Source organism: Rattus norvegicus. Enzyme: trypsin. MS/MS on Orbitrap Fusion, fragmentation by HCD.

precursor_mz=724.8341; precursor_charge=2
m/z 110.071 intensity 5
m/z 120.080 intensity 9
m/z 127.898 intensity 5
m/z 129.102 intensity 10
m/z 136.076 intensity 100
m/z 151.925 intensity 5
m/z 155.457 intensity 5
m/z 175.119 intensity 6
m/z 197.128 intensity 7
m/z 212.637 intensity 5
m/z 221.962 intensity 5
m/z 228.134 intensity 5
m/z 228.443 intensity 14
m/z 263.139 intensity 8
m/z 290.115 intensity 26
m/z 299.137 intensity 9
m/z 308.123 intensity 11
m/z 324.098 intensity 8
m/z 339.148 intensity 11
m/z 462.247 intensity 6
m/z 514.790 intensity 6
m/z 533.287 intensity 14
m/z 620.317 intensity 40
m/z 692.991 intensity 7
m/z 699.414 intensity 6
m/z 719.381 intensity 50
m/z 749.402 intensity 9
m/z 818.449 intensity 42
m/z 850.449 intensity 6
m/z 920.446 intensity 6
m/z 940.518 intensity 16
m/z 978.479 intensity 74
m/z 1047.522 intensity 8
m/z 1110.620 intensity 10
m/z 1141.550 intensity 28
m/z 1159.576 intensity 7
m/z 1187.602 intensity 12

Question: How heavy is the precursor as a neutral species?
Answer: 1447.654 Da. Working: subtract the proton mass 1.00728 from the m/z, then multiply by 2.

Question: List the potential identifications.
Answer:
* GSYYC[Carbamidomethyl]VVSAWTR [99%]

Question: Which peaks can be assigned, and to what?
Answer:
y(1) 175.119
y(3) 462.247
y(4) 533.287
y(5) 620.317
y(6) 719.381
y(7) 818.449
y(8) 978.479
y(9) 1141.550
b(3) 308.123
b(3)-H2O 290.115
Imm-Y 136.076